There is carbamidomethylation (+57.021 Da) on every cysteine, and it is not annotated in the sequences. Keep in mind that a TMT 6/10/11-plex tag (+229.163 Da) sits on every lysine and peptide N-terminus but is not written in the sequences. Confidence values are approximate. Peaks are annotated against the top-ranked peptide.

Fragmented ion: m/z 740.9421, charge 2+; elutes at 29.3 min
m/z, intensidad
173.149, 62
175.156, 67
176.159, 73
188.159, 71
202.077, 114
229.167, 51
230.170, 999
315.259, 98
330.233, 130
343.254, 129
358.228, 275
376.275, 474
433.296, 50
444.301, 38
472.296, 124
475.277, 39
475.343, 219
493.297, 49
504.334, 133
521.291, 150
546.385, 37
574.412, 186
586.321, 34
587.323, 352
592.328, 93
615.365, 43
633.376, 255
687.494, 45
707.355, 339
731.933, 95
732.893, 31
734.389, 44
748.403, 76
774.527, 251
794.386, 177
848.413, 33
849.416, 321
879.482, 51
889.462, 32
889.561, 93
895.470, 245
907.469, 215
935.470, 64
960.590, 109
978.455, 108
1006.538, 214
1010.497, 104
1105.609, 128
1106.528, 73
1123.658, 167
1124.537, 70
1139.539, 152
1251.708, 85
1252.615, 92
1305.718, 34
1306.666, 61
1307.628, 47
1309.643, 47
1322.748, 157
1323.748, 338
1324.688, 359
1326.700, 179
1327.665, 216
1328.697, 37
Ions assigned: 376.28 y1 +K; 475.34 y2 +V; 574.41 y3 +V; 687.49 y4 +I; 774.53 y5 +S; 889.56 y6 +D; 960.59 y7 +A; 1123.66 y8 +Y; 358.23 b1 +Q; 521.29 b2 +Y; 592.33 b3 +A; 707.36 b4 +D; 794.39 b5 +S; 907.47 b6 +I; 1006.54 b7 +V; 1105.61 b8 +V; 889.46 b6-H2O; 330.23 a1; 493.30 a2; 731.93 precursor-H2O++; 230.17 whole tag
Suggested sequence: QYADSIVVK
Probability: 99%
PTMs: only the fixed ones | Elemental formula: C62[13C]8H115N13[15N]2O19 | Monoisotopic mass: 1479.8703 Da | Error: -0.4 ppm | Intensity explained: 48% | Measured neutral mass: 1479.870 Da | Order taken from the database: none
Likely co-fragmented peptide: LEDFDEQK [z=2] - 472.30 b2; 504.33 y2; 587.32 b3; 633.38 y3; 734.39 b4; 748.40 y4; 849.42 b5; 895.47 y5; 978.46 b6; 1010.50 y6; 1139.54 y7

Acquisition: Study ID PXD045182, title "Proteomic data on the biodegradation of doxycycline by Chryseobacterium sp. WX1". The sample is from Chryseobacterium sp. P567. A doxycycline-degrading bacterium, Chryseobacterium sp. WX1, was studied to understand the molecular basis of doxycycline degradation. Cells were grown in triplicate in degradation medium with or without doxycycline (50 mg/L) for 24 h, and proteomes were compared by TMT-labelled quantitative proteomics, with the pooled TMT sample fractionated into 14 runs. Protease used: trypsin. Acquired on Orbitrap Exploris 480 with HCD.